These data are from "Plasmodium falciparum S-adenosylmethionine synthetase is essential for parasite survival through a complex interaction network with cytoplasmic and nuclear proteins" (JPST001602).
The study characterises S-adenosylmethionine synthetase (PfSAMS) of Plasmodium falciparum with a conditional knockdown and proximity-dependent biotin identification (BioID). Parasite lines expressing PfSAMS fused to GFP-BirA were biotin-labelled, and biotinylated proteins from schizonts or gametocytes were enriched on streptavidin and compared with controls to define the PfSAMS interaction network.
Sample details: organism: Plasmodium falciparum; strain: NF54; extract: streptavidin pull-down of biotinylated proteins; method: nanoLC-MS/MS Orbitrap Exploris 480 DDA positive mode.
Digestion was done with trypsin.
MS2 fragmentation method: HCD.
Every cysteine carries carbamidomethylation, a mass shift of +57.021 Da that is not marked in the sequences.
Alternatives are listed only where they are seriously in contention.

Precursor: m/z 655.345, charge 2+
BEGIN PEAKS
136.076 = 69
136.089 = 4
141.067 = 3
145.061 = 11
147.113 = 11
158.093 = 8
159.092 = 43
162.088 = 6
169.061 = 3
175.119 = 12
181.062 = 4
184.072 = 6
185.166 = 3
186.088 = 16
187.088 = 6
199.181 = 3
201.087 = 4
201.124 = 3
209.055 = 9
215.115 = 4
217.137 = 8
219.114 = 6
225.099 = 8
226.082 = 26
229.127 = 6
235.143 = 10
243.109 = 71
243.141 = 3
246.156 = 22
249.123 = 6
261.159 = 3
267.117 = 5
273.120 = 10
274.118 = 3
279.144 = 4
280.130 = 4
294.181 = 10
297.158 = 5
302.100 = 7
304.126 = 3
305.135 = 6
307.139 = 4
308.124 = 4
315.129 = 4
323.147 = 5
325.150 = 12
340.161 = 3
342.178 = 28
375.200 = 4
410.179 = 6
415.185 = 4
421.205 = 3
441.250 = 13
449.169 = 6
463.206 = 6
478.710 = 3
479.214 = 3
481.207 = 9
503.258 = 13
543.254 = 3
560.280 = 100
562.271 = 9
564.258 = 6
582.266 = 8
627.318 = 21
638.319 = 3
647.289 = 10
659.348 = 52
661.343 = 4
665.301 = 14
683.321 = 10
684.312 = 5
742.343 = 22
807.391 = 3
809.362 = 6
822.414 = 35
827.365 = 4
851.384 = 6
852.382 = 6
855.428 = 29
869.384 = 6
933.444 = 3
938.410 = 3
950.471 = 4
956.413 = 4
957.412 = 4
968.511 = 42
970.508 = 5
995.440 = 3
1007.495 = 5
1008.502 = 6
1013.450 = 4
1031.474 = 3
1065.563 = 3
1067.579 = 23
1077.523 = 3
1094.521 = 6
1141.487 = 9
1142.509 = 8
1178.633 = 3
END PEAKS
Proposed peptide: NQVLIDGEFFK [99%]
Molecular formula: C61H92N14O18; Monoisotopic mass: 1308.6714 Da; Intensity explained: 31%; Cleavages seen: 8 of 10; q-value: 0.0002; Order not shown by the fragments: N1-Q2, G7-E8
Peaks accounted for:
ion	m/z
y1	147.113
a2	215.115
b2-H2O	225.099
b2-NH3	226.082
b2	243.109
y2	294.181
int DGE	302.100
b3-NH3	325.150
b3	342.178
int IDGE	415.185
y3	441.250
int DGEF	449.169
int GEFF	481.207
y5	627.318
y6	742.343
y7	855.428
y8	968.511
y9	1067.579
Probable co-eluting peptide: NAHSATTWSGQYVGGAEAR (3+), giving y1 175.119, b2 186.088, y2 246.156, b3 323.147, y3 375.200, b4 410.179, y5 503.258, y6 560.280, b6 582.266, y7 659.348, y8 822.414, y9 950.471, y10 1007.495, b10 1013.450, y11 1094.521